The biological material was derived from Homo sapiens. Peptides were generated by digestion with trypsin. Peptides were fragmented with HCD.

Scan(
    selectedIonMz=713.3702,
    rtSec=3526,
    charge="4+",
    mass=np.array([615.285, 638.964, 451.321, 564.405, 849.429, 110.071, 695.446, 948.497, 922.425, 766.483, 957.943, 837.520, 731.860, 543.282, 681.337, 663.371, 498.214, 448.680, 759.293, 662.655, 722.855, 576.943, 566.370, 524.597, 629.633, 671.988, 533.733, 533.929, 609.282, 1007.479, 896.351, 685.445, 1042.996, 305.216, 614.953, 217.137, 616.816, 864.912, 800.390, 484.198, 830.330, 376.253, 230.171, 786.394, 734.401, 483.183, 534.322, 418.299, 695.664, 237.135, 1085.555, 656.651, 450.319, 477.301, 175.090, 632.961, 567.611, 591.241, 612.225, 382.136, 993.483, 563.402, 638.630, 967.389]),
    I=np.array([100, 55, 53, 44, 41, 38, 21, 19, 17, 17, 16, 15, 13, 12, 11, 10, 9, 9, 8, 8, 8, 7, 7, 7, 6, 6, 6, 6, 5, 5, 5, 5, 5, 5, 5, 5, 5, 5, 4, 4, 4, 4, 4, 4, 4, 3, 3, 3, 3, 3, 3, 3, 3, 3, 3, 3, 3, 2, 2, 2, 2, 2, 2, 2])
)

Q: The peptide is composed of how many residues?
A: A total of 21 residues.

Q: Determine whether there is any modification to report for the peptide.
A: Yes. To be listed: a TMTpro tag on the N-terminus and a TMTpro tag on K21.

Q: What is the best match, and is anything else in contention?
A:
* (tmtpro)-ATGEADVHFETHEDAVAAMLK(tmtpro) (near certain, 99%)

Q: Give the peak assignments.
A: 110.071 -> imm(H); 237.135 -> internal-VH; 305.216 -> tag ion; 376.253 -> b(1); 382.136 -> internal-HED; 451.321 -> y(1); 477.301 -> b(2); 483.183 -> internal-THED; 533.929 -> b(12)³⁺; 534.322 -> b(3); 543.282 -> b(8)²⁺; 564.405 -> y(2); 576.943 -> b(13)³⁺; 615.285 -> b(14)³⁺; 616.816 -> b(9)²⁺; 638.964 -> b(15)³⁺; 671.988 -> b(16)³⁺; 681.337 -> b(10)²⁺; 695.446 -> y(3); 695.664 -> b(17)³⁺; 722.855 -> b(11)-H2O²⁺; 731.860 -> b(11)²⁺; 734.401 -> b(5); 766.483 -> y(4); 800.390 -> b(12)²⁺; 837.520 -> y(5); 849.429 -> b(6); 864.912 -> b(13)²⁺; 922.425 -> b(14)²⁺; 948.497 -> b(7); 957.943 -> b(15)²⁺; 1007.479 -> b(16)²⁺; 1042.996 -> b(17)²⁺; 1085.555 -> b(8)

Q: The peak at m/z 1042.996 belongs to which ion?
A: Peak m/z 1042.996 -> b(17)²⁺: the first 17 residues (ATGEADVHFETHEDAVA), charge 2+.

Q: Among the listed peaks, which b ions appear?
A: b1, b2, b3, b5, b6, b7, b8, b9, b10, b11, b12, b13, b14, b15, b16 and b17.

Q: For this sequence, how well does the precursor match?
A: Theoretical m/z 713.3701; mass error +0.1 ppm.

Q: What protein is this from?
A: G-rich sequence factor 1 (GRSF1, Q12849), residues 439 to 459.